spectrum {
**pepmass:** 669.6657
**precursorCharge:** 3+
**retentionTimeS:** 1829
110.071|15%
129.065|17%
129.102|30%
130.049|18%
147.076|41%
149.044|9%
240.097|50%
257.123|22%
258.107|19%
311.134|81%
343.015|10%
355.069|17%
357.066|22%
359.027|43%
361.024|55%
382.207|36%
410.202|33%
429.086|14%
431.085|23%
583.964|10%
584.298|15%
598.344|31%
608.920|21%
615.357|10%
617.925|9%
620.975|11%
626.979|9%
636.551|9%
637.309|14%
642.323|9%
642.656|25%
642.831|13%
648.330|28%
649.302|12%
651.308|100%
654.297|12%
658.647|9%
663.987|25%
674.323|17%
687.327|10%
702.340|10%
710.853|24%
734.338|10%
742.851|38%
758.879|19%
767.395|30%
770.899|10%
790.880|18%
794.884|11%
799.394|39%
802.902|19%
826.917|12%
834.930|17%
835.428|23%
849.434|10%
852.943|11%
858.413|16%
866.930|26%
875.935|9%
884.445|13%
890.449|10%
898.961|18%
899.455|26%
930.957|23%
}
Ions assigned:
mz,ion
147.076,y1
674.323,y10++
742.851,y11++
799.394,y12++
884.445,y14++
240.097,b2
311.134,b3
410.202,b4
802.902,b13++
866.930,b14++
930.957,b15++
129.065,y1-H2O
130.049,y1-NH3
257.123,y2-H2O
258.107,y2-NH3
642.323,y10-CH4SO++
710.853,y11-CH4SO++
734.338,y11-NH3++
767.395,y12-CH4SO++
790.880,y12-NH3++
875.935,y14-NH3++
858.413,b14-NH3++
382.207,a4
648.330,precursor-CH4SO+++
663.987,precursor-NH3+++
110.071,imm H
642.831,y10-CH4SO++ 13C
Possible peptides:
1. [-17.0265]-QQAVLHM[+15.9949]EQRKQQQQQ | 0.99
Modified residues: cyclisation to pyroglutamate on the N-terminus and oxidation on M7
Precursor mass error: +0.0 ppm
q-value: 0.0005
From protein: Nucleobindin-1 (NUCB1, Q02818)
Protein's organism: Homo sapiens
Precursor neutral mass: 2005.975 Da

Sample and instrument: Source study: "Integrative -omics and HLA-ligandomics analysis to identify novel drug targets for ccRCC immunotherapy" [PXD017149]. Organism of origin: Homo sapiens. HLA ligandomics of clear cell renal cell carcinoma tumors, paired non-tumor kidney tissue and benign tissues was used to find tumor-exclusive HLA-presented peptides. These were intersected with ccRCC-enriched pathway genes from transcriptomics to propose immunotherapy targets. Sample details: material: tumor tissue; clinical group: clear cell renal cell carcinoma; extract: HLA class II peptides (Tü39 and L243 immunoprecipitation). The samples were not digested with a protease. The fragmentation method was HCD, and the measurements were made on LTQ Orbitrap.